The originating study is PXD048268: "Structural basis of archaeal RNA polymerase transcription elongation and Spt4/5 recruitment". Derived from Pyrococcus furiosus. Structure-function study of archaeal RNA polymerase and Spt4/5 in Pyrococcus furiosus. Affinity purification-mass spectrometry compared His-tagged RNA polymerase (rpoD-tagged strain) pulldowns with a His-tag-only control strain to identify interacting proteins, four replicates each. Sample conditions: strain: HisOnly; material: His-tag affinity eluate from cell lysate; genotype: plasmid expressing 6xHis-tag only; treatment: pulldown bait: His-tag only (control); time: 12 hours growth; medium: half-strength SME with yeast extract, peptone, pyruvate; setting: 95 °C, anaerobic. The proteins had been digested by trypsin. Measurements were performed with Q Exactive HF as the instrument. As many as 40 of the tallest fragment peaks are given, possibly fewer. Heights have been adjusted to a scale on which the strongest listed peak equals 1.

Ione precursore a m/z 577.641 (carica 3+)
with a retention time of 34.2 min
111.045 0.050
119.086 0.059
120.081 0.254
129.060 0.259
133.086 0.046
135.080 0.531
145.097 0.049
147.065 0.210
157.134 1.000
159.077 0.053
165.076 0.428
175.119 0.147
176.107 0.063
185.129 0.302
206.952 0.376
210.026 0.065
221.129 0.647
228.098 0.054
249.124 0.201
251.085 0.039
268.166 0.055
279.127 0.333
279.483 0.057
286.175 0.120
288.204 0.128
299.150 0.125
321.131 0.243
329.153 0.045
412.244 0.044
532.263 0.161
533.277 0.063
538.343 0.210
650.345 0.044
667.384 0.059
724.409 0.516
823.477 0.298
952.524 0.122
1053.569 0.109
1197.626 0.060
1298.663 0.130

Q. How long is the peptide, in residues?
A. Peptide length = 16 residues.

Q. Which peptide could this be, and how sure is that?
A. {"AITFTGSTEVGEHIIR": "high, 99%"}

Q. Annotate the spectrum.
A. 157.134 [a2], 221.129 [internal TF-CO], 724.409 [y6], 185.129 [b2], 823.477 [y7], 120.081 [F immonium], 538.343 [y4], 249.124 [internal TF], 175.119 [y1], 1298.663 [y12], 288.204 [y2], 952.524 [y8], 286.175 [b3], 1053.569 [y9], 1197.626 [y11], 667.384 [y5], 268.166 [b3-H2O], 159.077 [internal TG], 412.244 [y7^2]

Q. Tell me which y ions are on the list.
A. y1, y2, y4, y5, y6, y7, y8, y9, y11 and y12.

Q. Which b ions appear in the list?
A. b2 and b3.

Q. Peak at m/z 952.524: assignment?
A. m/z 952.524 = y8; the last 8 residues (EVGEHIIR), charge 1+.